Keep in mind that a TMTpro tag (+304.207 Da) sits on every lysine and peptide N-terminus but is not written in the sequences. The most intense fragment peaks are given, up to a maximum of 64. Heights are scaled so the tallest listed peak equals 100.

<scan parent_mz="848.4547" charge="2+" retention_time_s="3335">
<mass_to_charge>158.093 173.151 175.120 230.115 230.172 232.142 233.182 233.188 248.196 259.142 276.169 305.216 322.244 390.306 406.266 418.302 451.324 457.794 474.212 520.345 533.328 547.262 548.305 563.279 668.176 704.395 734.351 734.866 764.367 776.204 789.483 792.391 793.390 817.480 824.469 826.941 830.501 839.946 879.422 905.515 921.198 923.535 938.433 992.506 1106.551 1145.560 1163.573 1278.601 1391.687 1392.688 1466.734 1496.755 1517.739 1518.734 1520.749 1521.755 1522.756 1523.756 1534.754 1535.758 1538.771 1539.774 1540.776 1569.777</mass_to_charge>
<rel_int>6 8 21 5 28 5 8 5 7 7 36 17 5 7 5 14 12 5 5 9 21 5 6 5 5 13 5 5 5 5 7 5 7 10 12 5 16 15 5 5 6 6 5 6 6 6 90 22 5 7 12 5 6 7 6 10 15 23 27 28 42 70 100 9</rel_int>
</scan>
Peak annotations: {"y1 +R": 175.120, "y2 +T": 276.169, "y5 +TGE": 563.279, "y7 +TQ": 792.391, "y8 +S": 879.422, "y9 +L": 992.506, "y10 +N": 1106.551, "y11 +G": 1163.573, "y12 +D": 1278.601, "b1 +L": 418.302, "b2 +D": 533.328, "b4 +GN": 704.395, "b5 +L": 817.480, "y1-NH3": 158.093, "y2-NH3": 259.142, "y11-H2O": 1145.560, "a1": 390.306, "a5": 789.483, "precursor-NH3++": 839.946, "tag ion": 305.216}
Sequence: LDGNLSTQTGETR, confident
Modifications: only the fixed ones | Calculated monoisotopic mass: 1694.8760 Da | Mass error: +11.1 ppm | Share of listed intensity explained: 36% | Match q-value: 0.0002 | Taxon: Mus musculus

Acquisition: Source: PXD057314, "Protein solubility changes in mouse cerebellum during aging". Taxon: Mus musculus. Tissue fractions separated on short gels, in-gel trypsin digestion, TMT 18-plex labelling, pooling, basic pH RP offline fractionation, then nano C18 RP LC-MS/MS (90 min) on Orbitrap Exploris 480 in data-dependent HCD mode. Sample details: run type: fraction series; material: cerebellum; fraction: 54. The proteins underwent trypsin digestion. Run on Orbitrap Exploris 480, fragmented with HCD.